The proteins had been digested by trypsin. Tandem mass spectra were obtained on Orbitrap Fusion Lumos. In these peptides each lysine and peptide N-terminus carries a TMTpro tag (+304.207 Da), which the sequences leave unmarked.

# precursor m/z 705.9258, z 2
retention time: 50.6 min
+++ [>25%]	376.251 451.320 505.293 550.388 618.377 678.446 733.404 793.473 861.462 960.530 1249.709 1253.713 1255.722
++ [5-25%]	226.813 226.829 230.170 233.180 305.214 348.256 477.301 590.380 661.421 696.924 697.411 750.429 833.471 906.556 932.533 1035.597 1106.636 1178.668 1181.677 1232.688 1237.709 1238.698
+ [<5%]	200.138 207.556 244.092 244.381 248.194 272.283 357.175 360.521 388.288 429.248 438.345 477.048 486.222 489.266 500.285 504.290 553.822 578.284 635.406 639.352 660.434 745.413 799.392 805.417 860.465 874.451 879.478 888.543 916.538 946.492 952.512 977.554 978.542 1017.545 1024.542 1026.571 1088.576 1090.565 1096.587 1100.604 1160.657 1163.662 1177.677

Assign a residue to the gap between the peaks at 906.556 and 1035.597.
A gap of 129.041 fits glutamate (E), residue mass 129.043.

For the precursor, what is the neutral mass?
1409.837 Da, which is the difference m/z − 1.00728 multiplied by 2.

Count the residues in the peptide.
7 residues long.

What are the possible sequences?
AEIDQVK 0.99

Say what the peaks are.
451.320: y1, 550.388: y2, 678.446: y3, 793.473: y4, 906.556: y5, 1035.597: y6, 376.251: b1, 505.293: b2, 618.377: b3, 733.404: b4, 861.462: b5, 960.530: b6, 660.434: y3-18, 661.421: y3-17, 888.543: y5-18, 348.256: a1, 477.301: a2, 590.380: a3, 833.471: a5, 932.533: a6, 696.924: parent-18^2+, 697.411: parent-17^2+, 244.092: int. DQ, 357.175: int. IDQ, 486.222: int. EIDQ, 305.214: cleaved tag

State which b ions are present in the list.
b1, b2, b3, b4, b5 and b6.

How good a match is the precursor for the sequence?
The expected m/z is 705.9260, making the error -0.3 ppm.

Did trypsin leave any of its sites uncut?
Missed cleavages: none.

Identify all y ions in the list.
y1, y2, y3, y4, y5 and y6.